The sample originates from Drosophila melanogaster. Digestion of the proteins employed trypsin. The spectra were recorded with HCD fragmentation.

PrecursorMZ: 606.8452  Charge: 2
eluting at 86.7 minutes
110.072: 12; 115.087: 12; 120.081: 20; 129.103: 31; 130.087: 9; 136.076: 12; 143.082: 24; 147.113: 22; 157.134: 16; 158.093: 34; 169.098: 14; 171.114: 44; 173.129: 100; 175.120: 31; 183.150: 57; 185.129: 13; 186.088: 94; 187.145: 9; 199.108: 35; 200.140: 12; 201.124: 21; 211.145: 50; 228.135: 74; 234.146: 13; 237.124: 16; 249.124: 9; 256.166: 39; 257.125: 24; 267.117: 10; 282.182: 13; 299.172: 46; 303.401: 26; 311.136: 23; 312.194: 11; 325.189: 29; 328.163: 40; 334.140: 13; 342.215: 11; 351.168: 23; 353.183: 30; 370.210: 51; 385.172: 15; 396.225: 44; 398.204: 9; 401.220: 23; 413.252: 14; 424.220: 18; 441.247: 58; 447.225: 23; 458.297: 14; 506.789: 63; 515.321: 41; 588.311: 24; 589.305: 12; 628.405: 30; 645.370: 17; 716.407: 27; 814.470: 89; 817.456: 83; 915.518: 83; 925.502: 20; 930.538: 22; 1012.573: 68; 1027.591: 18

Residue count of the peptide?
It contains 12 residues.

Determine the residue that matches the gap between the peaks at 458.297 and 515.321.
Subtraction gives 57.024, which matches the residue mass of glycine (G) (57.021).

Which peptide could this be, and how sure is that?
SIPTGELGPTLK
Certainty: 99%

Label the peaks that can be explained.
129.10 → y1-H2O
130.09 → y1-NH3
147.11 → y1
173.13 → a2
201.12 → b2
312.19 → internal-IPT
385.17 → internal-PTGE
458.30 → y4
506.79 → y10(2+)
515.32 → y5
628.41 → y6
814.47 → y8
915.52 → y9
1012.57 → y10

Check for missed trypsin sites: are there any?
No missed sites.

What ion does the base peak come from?
m/z 173.129 represents a2, namely the first 2 residues (SI), charge 1+, minus CO.